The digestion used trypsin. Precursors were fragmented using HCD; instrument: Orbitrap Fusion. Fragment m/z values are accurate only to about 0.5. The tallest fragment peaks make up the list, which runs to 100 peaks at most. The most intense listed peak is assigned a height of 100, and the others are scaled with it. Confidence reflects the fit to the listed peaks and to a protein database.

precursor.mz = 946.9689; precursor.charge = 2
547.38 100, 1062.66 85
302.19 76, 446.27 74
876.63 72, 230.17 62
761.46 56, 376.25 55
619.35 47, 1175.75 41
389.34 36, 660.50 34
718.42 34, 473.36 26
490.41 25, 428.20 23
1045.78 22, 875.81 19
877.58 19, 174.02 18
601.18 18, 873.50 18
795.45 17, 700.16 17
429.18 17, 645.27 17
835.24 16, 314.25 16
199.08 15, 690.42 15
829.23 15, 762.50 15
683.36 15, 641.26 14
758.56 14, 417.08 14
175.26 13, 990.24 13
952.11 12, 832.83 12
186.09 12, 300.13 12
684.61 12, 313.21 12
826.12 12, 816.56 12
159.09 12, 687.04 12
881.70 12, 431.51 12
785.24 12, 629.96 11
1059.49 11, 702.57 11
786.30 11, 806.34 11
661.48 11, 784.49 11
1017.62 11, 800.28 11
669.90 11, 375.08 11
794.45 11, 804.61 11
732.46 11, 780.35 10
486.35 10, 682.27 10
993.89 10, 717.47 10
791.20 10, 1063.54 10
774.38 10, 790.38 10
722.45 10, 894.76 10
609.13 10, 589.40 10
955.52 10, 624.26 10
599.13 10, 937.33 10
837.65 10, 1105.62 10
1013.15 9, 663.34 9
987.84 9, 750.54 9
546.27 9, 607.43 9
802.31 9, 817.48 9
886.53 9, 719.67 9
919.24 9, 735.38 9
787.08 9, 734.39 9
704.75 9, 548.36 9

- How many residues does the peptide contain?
  It has 14 residues.

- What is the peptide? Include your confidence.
  (+42.01)-MQSDDVIWDTLGNK(+229.16)
Est. probability: 0.99

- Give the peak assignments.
  * 159.09 = imm(W)
* 174.02 = b1
* 302.19 = b2
* 376.25 = y1
* 389.34 = b3
* 486.35 = b4-H2O
* 490.41 = y2
* 547.38 = y3
* 548.36 = y3 13C
* 601.18 = b5-H2O
* 619.35 = b5
* 660.50 = y4
* 661.48 = y4 13C
* 690.42 = a6
* 718.42 = b6
* 761.46 = y5
* 762.50 = y5 13C
* 876.63 = y6
* 877.58 = y6 13C
* 1017.62 = b8
* 1062.66 = y7
* 1063.54 = y7 13C
* 1175.75 = y8

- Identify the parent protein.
  Protein MAK16 homolog (MAK16, Q9BXY0), residues 1 to 14.

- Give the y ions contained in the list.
  y1, y2, y3, y4, y5, y6, y7 and y8.

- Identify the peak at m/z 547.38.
  It is y3 at m/z 547.38: the last 3 residues (GNK), charge 1+.

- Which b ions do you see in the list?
  b1, b2, b3, b5, b6 and b8.